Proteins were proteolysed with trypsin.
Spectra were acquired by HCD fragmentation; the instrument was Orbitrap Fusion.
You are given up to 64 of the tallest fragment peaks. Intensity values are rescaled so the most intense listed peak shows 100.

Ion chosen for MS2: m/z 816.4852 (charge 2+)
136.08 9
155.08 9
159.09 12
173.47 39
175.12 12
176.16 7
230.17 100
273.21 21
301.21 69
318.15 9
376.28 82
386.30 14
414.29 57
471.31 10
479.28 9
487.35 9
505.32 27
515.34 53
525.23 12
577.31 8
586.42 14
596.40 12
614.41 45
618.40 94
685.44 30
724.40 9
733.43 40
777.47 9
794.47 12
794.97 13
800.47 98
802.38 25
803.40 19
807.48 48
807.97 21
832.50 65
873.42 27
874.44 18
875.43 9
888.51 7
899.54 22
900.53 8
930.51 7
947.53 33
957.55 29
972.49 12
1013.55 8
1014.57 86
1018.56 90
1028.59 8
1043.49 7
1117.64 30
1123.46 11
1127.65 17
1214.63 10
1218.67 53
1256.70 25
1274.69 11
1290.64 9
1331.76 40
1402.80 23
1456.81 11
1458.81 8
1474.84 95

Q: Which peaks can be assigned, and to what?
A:
y1 +K(tmt) 376.28
y2 +E 505.32
y3 +L 618.40
y4 +D 733.43
y5 +V 832.50
y6 +D 947.53
y7 +A 1018.56
y8 +V 1117.64
y9 +T 1218.67
y10 +L 1331.76
b1 +(tmt)-A 301.21
b2 +L 414.29
b3 +T 515.34
b4 +V 614.41
b5 +A 685.44
b6 +D 800.47
b7 +V 899.54
b8 +D 1014.57
b9 +L 1127.65
b10 +E 1256.70
y6-NH3 930.51
b4-H2O 596.40
a1 273.21
a2 386.30
a3 487.35
a4 586.42
parent-H2O 2+ 807.48
parent-NH3 2+ 807.97
whole tag 230.17

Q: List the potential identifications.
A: (tmt)-ALTVADVDLEK(tmt) [0.99]

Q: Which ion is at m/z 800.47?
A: For m/z 800.47, the assignment is b6: the first 6 residues (ALTVAD), charge 1+.